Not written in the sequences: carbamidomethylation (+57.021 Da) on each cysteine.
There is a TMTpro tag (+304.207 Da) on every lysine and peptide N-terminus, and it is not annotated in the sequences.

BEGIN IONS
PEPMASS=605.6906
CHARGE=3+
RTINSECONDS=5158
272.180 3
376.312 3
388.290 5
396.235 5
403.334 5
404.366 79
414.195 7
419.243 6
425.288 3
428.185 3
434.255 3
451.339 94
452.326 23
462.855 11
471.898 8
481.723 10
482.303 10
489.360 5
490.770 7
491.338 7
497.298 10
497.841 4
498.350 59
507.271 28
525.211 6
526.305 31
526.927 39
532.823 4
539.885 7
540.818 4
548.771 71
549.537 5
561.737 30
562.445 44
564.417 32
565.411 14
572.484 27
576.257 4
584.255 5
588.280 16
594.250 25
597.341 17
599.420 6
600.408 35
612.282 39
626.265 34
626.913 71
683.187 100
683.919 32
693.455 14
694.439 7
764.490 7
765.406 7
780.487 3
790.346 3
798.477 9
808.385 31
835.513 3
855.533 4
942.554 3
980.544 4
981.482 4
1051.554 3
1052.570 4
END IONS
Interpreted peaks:
ion	m/z
y(1) +K	451.339
y(2) +L	564.417
y(3) +E	693.455
y(4) +A	764.490
y(5) +A	835.513
b(1) +E	434.255
b(6)	980.544
b(7) +A	1051.554
y(2) isotope	565.411
b(7) isotope	1052.570
Best hit: EFAQSLAAELK
Conf.: 90%
Monoisotopic mass: 1814.0435 Da
Share of listed intensity explained: 15%
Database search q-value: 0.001
Protein: FHA domain-containing protein (KY5_3135, A0A291Q9K2)
Position in protein: 883-893
Species: Streptomyces formicae
Precursor neutral mass: 1814.050 Da
Order taken from the database: F2-L6

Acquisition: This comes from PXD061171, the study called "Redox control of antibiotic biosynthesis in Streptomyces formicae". The biological source of the sample is Streptomyces formicae. The sample: material: whole-cell biomass; medium: SFM agar; time: 5 days growth. The protease here was trypsin. MS2 spectra: CID, acquired on Orbitrap Eclipse.